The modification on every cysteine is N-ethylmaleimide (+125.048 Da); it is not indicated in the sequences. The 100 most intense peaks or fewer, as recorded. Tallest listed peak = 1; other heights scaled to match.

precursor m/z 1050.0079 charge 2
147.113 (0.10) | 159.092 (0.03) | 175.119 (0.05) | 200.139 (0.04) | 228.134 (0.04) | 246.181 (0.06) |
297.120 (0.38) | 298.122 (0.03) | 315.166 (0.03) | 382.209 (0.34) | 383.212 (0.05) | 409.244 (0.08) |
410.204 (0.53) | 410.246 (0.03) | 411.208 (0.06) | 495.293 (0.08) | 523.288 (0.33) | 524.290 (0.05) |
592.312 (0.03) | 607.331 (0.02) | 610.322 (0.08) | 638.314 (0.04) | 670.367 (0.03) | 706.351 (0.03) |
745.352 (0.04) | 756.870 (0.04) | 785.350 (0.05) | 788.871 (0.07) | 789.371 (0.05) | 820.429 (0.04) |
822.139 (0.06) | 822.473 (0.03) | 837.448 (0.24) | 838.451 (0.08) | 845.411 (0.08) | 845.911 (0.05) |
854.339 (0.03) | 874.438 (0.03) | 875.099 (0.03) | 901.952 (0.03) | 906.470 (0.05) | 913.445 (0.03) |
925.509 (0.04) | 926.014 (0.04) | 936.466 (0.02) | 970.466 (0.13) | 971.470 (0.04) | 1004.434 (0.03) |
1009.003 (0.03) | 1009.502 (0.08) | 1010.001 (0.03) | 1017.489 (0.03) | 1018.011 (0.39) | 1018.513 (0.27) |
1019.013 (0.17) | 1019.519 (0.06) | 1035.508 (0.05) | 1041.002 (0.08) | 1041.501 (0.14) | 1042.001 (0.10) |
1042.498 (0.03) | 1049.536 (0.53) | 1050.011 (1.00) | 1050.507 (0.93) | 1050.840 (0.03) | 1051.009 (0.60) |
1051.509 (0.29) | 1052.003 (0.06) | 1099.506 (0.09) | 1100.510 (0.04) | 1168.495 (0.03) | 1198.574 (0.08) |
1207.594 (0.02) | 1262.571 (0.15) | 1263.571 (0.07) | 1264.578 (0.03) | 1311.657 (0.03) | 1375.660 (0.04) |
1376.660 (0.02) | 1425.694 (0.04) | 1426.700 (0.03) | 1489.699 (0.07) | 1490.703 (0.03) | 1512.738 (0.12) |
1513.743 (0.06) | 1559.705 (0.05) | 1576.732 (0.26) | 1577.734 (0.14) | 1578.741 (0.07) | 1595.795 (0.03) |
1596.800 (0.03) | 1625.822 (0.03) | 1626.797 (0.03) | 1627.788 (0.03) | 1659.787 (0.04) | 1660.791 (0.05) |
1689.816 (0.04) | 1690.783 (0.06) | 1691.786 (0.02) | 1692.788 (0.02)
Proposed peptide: (-17.03)-QANLISNLYEGKM(+15.99)NDYVK - 0.99
Modified residues: cyclisation to pyroglutamate on the N-terminus and oxidation on M13
Molecular formula: C92H143N23O31S
Monoisotopic mass: 2098.0041 Da
Species: Drosophila melanogaster
Order not fixed by the main ion series: Q1-N3, N14-D15
Marked peaks:
y1 147.113
NL-CO internal 200.139
NL internal 228.134
y2 246.181
b3 297.120
b3 isotope 298.122
ISN internal 315.166
a4 382.209
a4 isotope 383.212
y3 409.244
b4 410.204
y3 isotope 410.246
b4 isotope 411.208
a5 495.293
b5 523.288
b5 isotope 524.290
b6-H2O 592.312
b6 610.322
y5 638.314
b7-H2O 706.351
y12 2+ 745.352
y13-CH4SO 2+ 756.870
y6 785.350
y13 2+ 788.871
y13 2+ isotope 789.371
b8 837.448
b8 isotope 838.451
y14 2+ 845.411
y14 2+ isotope 845.911
y15 2+ 901.952
y8-CH4SO 906.470
y7 913.445
y8 970.466
y8 isotope 971.470
precursor-CH4SO 2+ 1018.011
precursor-CH4SO 2+ isotope 1018.513
precursor-CH4SO 2+ 2nd isotope 1019.013
precursor-CH4SO 2+ 3rd isotope 1019.519
y9-CH4SO 1035.508
precursor-H2O 2+ 1041.002
precursor-NH3 2+ 1041.501
precursor-NH3 2+ isotope 1042.001
precursor-NH3 2+ 2nd isotope 1042.498
precursor 2+ 1050.011
precursor 2+ isotope 1050.507
precursor 2+ 2nd isotope 1051.009
precursor 2+ 3rd isotope 1051.509
y9 1099.506
y9 isotope 1100.510
y10-CH4SO 1198.574
y10 1262.571
y10 isotope 1263.571
y10 2nd isotope 1264.578
y11-CH4SO 1311.657
y11 1375.660
y11 isotope 1376.660
y12-CH4SO 1425.694
y12-CH4SO isotope 1426.700
y12 1489.699
y12 isotope 1490.703
y13-CH4SO 1512.738
y13-CH4SO isotope 1513.743
y13-NH3 1559.705
y13 1576.732
y13 isotope 1577.734
y13 2nd isotope 1578.741
y14-CH4SO 1625.822
y14 1689.816
b15 1690.783
b15 isotope 1691.786
b15 2nd isotope 1692.788

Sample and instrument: Species: Drosophila melanogaster. Sample details: strain: S2R+; material: cells; genotype: control knockdown (lacZ dsRNA). Digest: trypsin. Instrument: Q Exactive Plus, HCD.